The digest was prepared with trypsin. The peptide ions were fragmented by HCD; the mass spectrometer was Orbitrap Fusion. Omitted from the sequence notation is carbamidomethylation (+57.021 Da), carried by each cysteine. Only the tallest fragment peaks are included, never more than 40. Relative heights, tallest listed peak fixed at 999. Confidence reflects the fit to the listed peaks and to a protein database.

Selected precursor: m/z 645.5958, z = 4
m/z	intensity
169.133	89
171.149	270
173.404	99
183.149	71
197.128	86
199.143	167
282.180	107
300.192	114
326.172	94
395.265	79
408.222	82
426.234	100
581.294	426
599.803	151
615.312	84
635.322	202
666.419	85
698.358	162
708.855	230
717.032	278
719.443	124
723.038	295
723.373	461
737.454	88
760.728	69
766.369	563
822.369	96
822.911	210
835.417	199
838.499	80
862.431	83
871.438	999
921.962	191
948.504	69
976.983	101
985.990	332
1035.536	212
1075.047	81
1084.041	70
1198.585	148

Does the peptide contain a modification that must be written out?
Nope.

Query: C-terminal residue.
Residue: arginine (R).

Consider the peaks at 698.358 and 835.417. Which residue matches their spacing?
The gap is 137.059, which matches histidine (H), residue mass 137.059.

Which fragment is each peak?
* 169.133 = internal-PV-CO
* 171.149 = a2+
* 197.128 = internal-PV
* 199.143 = b2+
* 282.180 = b3-H2O+
* 300.192 = b3+
* 326.172 = internal-PLD
* 395.265 = b4-H2O+
* 426.234 = internal-PVGAT
* 581.294 = y15+++
* 599.803 = y10++
* 635.322 = y11++
* 666.419 = b7+
* 698.358 = y6+
* 708.855 = y12++
* 719.443 = b8-H2O+
* 723.038 = y20+++
* 723.373 = y20+++ iso1
* 737.454 = b8+
* 760.728 = y21+++
* 766.369 = y13++
* 822.911 = y14++
* 835.417 = y7+
* 838.499 = b9+
* 862.431 = y15-H2O++
* 871.438 = y15++
* 921.962 = y16++
* 948.504 = y8+
* 976.983 = y18-H2O++
* 985.990 = y18++
* 1035.536 = y9+
* 1075.047 = y20-H2O++

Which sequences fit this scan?
VVTLPVGATPLDFAYSIHTEVGHR (confidence 99%)

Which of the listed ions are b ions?
b2, b3, b7, b8 and b9.

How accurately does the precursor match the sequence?
That is an error of -0.1 ppm, since the calculated m/z is 645.5959.